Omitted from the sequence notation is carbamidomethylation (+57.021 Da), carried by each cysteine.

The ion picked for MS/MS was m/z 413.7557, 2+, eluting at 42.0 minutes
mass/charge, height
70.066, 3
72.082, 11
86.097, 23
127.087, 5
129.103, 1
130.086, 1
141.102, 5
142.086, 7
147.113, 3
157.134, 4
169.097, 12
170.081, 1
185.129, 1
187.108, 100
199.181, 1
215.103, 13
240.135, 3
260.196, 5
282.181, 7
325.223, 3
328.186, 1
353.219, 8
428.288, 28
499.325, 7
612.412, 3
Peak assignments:
  70.07 imm. P
  72.08 imm. V
  86.10 imm. L/I
  129.10 y1-H2O
  130.09 y1-NH3
  141.10 internal-AP-CO
  147.11 y1
  157.13 internal-IA-CO
  169.10 internal-AP
  185.13 internal-IA
  187.11 a2
  215.10 b2
  240.14 internal-APA
  260.20 y2
  282.18 internal-IAP
  328.19 b3
  353.22 internal-IAPA
  428.29 y4
  499.33 y5
  612.41 y6
ID: DVIAPAIK (prob. 0.99)
Elemental formula: C38H67N9O11; Calculated monoisotopic mass: 825.4960 Da; Backbone bonds with an ion: 5 of 7; Order not shown by the fragments: D1-V2, P5-A6

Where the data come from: Sample conditions: organism: Helicobacter pylori. Proteolytic enzyme: trypsin.